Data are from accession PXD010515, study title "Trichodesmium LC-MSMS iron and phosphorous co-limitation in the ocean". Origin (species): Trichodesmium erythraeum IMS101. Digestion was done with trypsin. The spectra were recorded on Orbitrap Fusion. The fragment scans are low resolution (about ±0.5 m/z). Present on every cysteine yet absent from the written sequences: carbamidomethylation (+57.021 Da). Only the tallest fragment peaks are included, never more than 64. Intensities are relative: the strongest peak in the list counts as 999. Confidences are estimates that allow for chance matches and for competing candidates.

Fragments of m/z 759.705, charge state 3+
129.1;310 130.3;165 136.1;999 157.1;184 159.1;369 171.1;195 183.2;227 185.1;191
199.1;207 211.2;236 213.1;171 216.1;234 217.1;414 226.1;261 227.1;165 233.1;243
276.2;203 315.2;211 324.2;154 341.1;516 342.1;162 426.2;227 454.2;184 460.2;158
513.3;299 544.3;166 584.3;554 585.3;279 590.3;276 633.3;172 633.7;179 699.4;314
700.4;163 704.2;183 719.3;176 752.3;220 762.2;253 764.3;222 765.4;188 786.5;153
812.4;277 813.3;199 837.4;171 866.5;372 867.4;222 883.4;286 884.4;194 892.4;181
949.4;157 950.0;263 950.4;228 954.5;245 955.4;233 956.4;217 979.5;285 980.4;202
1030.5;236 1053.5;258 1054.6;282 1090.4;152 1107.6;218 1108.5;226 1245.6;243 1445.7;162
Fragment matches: immonium Y (136.1) | b2 (217.1) | y7 (866.5) | y1-H2O (129.1) | y8 (979.5) | y5 (590.3) | y7 13C (867.4) | y9 (1107.6) | b2-H2O (199.1) | y2 (276.2) | y8 13C (980.4) | y16³⁺ (633.7) | y6 (719.3) | y14²⁺ (837.4) | y16²⁺ (949.4)
Leading candidate: TDYPQDISIHQLFESQVEK
Probability correct: 0.99
Mods: none
Calculated monoisotopic mass: 2276.0961 Da
Matched intensity: 28%
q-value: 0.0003
From protein: Amino acid adenylation domain (Tery_2968, Q110E8)
Location: 458-476
Order taken from the database: T1-D2, P4-Q5, D6-H10, S15-V17, E18-K19